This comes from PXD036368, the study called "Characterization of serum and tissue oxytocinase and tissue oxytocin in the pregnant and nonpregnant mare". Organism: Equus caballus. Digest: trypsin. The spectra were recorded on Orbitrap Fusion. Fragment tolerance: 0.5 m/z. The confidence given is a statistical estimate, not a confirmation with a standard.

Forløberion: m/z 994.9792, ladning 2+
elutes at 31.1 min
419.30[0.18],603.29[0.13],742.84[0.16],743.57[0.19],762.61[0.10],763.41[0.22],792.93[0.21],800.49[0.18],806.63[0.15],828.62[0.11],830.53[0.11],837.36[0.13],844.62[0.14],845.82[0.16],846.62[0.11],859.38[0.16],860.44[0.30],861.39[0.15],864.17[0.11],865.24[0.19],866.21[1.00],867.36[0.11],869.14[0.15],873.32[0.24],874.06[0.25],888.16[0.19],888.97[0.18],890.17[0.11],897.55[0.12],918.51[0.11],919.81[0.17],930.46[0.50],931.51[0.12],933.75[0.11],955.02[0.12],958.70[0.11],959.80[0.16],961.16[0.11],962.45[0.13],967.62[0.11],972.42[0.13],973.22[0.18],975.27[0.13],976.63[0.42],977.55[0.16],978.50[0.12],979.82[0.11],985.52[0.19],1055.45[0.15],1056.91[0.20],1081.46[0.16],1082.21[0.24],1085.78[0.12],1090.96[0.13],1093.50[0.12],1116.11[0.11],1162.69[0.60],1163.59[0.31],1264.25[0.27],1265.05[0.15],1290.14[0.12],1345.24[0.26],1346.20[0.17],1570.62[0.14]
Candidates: {"LLQNC[Carbamidomethyl]NDDSLNVALPM[Oxidation]R": "90%"}
Molecular formula: C81H137N25O29S2
Share of listed intensity explained: 5%
Backbone bonds with an ion: 3 of 16
Protein's organism: Equus caballus
Neutral mass: 1987.944 Da
Residues the ladder does not order: L1-N6, D7-V12, A13-L14, P15-R17
Labelled peaks: 419.30 is y(3); 603.29 is y(5); 743.57 is b(6); 830.53 is a(7)